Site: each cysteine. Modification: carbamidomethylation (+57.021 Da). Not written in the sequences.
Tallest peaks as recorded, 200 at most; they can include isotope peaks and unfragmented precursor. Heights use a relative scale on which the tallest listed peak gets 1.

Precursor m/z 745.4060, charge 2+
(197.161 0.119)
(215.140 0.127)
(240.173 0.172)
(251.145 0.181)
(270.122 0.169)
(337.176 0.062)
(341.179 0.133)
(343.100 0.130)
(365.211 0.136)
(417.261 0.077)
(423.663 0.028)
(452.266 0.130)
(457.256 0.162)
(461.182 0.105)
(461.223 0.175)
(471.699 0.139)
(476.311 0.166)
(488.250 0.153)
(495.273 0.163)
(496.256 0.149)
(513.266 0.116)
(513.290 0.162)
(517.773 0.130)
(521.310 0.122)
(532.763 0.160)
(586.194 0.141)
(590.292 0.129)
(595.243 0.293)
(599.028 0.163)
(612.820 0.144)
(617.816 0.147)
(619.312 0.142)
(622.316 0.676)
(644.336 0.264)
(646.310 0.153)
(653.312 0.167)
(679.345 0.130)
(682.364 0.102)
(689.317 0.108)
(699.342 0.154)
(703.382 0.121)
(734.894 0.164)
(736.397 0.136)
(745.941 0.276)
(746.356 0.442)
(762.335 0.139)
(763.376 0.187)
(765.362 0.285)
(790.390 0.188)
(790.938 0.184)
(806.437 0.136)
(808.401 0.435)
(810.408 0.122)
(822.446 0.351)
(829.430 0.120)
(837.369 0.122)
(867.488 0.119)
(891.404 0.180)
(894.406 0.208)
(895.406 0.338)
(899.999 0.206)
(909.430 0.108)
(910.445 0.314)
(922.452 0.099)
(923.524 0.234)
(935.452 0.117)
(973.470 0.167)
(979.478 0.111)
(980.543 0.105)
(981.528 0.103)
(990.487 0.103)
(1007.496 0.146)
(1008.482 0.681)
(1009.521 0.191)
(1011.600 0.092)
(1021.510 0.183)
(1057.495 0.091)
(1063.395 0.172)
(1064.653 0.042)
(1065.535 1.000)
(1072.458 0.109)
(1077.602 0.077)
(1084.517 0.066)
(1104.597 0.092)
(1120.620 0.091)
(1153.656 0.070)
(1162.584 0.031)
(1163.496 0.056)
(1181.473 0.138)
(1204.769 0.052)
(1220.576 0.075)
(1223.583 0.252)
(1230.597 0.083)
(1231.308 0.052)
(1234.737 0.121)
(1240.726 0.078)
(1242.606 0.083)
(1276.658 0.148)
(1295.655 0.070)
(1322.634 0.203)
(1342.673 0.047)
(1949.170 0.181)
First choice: HLELEWTVGPIPV (0.99)
Mods: none | Monoisotopic mass: 1488.7977 Da | Intensity explained: 18% | Cleavage: one end was not made by the enzyme
Assignments: 1065.54 b9, 622.32 b5, 808.40 b6, 790.39 b6-H2O, 251.15 b2, 736.40 precursor-H2O++, 215.14 y2, 909.43 b7, 990.49 b8-H2O, 1162.58 b10

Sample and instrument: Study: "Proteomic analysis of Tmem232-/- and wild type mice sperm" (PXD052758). The sample is from Mus musculus. Conditions of this sample: material: sperm from caudal epididymis; time: 8 weeks old; multiplexed genotypes: Tmem232 knockout and wild type. Proteolytic enzyme: trypsin. The instrument used was timsTOF Pro. Charge deconvolution was applied to those fragments whose charge was readable.